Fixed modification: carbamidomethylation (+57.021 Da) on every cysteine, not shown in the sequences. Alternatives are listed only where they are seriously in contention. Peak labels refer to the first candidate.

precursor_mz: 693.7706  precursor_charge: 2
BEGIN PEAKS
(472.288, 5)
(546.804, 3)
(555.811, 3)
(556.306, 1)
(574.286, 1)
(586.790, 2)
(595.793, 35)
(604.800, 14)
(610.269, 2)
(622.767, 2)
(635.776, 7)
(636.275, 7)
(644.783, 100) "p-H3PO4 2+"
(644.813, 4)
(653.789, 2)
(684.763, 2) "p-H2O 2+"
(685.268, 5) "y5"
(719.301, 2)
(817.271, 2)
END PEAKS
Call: VIMDY[Phospho]ES[Phospho]LEK
ID confidence: 60%
Could also be: none of these, 40%

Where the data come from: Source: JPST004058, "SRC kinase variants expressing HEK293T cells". The biological material was derived from Homo sapiens. The sample: strain: HEK293T; material: cell lysate; extract: TiO2 phosphopeptide enrichment. Cleavage enzyme: trypsin.